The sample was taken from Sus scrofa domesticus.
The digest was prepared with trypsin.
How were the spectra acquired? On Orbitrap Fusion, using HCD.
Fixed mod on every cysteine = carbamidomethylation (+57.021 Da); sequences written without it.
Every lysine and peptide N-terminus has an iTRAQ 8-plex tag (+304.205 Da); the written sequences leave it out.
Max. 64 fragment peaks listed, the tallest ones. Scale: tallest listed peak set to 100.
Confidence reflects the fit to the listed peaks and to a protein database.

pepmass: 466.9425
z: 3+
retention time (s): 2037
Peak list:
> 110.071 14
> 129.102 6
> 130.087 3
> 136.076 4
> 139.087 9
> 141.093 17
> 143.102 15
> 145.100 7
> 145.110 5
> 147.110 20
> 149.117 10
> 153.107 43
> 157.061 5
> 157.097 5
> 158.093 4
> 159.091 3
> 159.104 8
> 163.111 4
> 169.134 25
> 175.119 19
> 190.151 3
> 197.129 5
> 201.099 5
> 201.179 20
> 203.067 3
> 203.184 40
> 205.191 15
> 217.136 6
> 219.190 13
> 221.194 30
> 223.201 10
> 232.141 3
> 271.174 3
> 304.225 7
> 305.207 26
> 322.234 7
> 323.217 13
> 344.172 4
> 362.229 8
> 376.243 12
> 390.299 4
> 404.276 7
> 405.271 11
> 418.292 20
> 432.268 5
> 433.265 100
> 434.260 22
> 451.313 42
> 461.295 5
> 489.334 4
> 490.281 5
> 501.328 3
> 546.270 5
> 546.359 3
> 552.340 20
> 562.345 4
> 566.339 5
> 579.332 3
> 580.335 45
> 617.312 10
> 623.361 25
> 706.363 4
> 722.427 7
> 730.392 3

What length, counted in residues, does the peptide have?
The peptide has 7 residues.

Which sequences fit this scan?
QFPVGDK
Assignment confidence: secure

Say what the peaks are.
- y1, 451.313
- y2, 566.339
- y3, 623.361
- y4, 722.427
- b1, 433.265
- b2, 580.335
- a1, 405.271
- a2, 552.340
- whole tag, 305.207